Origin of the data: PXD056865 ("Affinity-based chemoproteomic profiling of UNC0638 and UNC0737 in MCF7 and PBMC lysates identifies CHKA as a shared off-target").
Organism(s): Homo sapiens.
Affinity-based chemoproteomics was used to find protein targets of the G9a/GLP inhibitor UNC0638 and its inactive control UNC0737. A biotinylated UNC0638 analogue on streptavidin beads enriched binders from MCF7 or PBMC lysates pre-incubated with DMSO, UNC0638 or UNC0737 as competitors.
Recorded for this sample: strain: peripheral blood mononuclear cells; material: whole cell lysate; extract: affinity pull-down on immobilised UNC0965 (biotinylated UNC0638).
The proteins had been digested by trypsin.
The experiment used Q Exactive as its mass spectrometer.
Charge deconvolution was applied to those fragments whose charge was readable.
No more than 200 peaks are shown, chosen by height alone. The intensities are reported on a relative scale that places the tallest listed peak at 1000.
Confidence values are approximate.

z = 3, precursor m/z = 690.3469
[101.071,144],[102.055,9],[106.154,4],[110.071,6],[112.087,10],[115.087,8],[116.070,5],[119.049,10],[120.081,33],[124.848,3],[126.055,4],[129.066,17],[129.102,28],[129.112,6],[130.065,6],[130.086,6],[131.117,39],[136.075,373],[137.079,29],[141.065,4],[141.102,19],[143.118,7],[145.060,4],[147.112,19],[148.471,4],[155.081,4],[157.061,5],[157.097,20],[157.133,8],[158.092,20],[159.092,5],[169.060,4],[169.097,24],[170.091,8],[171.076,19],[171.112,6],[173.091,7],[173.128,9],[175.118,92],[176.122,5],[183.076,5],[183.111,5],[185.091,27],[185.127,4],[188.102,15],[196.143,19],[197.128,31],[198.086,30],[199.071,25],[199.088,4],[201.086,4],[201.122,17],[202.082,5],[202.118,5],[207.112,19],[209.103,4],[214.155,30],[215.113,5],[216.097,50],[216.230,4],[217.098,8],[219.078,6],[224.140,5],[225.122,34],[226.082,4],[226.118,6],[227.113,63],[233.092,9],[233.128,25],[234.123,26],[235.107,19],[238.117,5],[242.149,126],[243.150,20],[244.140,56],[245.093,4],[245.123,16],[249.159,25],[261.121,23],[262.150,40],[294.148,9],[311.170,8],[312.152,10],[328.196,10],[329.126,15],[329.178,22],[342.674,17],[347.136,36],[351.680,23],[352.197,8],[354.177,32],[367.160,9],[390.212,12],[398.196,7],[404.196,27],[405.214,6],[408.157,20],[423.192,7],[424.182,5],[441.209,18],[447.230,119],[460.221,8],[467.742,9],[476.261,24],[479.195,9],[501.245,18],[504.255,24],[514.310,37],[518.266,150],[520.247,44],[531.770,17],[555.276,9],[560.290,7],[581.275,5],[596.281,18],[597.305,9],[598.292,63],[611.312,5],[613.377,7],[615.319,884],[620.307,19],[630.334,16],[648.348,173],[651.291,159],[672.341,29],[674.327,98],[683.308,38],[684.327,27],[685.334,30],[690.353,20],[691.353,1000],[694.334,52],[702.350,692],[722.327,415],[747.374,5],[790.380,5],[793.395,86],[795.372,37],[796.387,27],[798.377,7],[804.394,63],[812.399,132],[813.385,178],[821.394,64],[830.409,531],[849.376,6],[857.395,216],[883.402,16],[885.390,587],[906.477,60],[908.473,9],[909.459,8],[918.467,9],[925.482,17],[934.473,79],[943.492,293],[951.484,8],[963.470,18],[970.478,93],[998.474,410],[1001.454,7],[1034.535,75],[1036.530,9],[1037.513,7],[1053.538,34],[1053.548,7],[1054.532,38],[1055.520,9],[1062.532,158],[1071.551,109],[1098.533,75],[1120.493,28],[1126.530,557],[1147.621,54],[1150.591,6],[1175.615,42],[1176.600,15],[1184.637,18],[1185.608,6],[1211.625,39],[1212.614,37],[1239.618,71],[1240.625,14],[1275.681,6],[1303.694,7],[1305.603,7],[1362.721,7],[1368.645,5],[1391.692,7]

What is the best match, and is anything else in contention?
SRPYM[+15.9949]AYLQIQSPAGQSR
Reliability: good, 95%
Competing matches: SRP[+15.9949]YMAYLQIQSPAGQSR (speculative, 5%)
The peaks do not settle the modification site.

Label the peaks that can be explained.
y1 = 175.118, y2 = 262.150, y3 = 390.212, y4 = 447.230, y5 = 518.266, y6 = 615.319, y7 = 702.350, y7(2+) = 351.680, y8 = 830.409, y9 = 943.492, y10 = 1071.551, y11 = 1184.637, b2 = 244.140, b4 = 504.255, b5 = 651.291, b6 = 722.327, b7 = 885.390, b8 = 998.474, b9 = 1126.530, b10 = 1239.618, b10(2+) = 620.307, y1-17 = 158.092, y2-17 = 245.123, y4-18(2+) = 215.113, y5-17 = 501.245, y6-18 = 597.305, y6-17 = 598.292, y7-18(2+) = 342.674, y8-18 = 812.399, y8-17 = 813.385, y9-18 = 925.482, y10-18 = 1053.538, y10-17 = 1054.532, b2-17 = 227.113, b7-64 = 821.394, b8-64 = 934.473, b9-64 = 1062.532, b10-64 = 1175.615, b10-18(2+) = 611.312, a4 = 476.261, a6 = 694.334, a7 = 857.395, a8 = 970.478, a9 = 1098.533, a10 = 1211.625, internal-AG = 129.066, internal-PA-28 = 141.102, internal-SP-28 = 157.097, internal-PA = 169.097, internal-SP = 185.091, internal-QS-28 = 188.102, internal-QS-18 = 198.086, internal-AY-28 = 207.112, internal-LQ-28 = 214.155, internal-QS = 216.097, internal-M[+15.9949]A = 219.078, internal-PAG = 226.118, internal-PY-28 = 233.128, internal-AY = 235.107, internal-LQ = 242.149, internal-PY = 261.121, internal-PAGQ = 354.177, internal-YLQ = 405.214, internal-PYM[+15.9949] = 408.157, internal-PAGQS = 441.209, internal-PYM[+15.9949]A = 479.195, immonium Q = 101.071, immonium R-17 = 112.087, immonium R = 129.112, immonium Y = 136.075, immonium Y isotope = 137.079, y1 isotope = 176.122, internal-QS-18 isotope = 199.088, internal-LQ isotope = 243.150, b10 isotope = 1240.625

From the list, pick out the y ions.
y1, y2, y3, y4, y5, y6, y7, y8, y9, y10 and y11.